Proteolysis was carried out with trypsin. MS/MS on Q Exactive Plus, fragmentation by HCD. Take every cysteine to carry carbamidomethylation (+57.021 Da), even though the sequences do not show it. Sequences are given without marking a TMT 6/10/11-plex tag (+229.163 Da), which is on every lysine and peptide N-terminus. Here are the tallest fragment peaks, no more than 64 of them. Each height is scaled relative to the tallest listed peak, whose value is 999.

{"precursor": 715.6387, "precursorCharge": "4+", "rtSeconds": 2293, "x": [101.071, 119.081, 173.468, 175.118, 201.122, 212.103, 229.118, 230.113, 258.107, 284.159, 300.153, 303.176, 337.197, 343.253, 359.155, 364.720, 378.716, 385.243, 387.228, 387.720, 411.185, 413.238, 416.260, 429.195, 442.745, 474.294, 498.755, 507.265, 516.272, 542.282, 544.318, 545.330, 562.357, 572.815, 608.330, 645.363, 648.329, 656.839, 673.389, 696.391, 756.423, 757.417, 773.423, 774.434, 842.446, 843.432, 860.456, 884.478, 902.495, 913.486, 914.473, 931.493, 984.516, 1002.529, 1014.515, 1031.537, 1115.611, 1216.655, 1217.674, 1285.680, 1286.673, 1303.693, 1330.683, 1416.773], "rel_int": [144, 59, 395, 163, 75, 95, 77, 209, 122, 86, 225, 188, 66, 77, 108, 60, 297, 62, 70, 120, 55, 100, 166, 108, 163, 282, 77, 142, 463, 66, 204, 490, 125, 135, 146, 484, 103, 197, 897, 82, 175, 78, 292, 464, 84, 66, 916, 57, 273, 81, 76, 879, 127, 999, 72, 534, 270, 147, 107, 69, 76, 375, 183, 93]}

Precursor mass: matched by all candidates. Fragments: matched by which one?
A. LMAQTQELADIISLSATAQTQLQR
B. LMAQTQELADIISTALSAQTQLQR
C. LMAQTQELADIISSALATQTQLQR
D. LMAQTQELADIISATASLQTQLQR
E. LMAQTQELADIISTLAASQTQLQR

Final answer: E, LMAQTQELADIISTLAASQTQLQR. Number of matched b and y ions: 17 for A, 19 for B, 17 for C, 17 for D and 21 for E.

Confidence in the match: 99%
Labelled peaks: 101.071 imm. Q | 175.118 y1 | 201.122 int IS | 212.103 int QT-18 | 229.118 int DI | 230.113 int QT | 258.107 int QE | 300.153 int LAD | 303.176 y2 | 343.253 b1 | 359.155 int TQE | 413.238 int LADI | 416.260 y3 | 429.195 int ELAD | 474.294 b2 | 544.318 y4 | 545.330 b3 | 645.363 y5 | 673.389 b4 | 756.423 b5-18 | 773.423 y6 | 774.434 b5 | 842.446 y7-18 | 843.432 y7-17 | 860.456 y7 | 884.478 b6-18 | 902.495 b6 | 913.486 y8-18 | 914.473 y8-17 | 931.493 y8 | 984.516 y9-18 | 1002.529 y9 | 1014.515 b7-17 | 1031.537 b7 | 1115.611 y10 | 1216.655 y11 | 1285.680 y12-18 | 1286.673 y12-17 | 1303.693 y12 | 1330.683 b10 | 1416.773 y13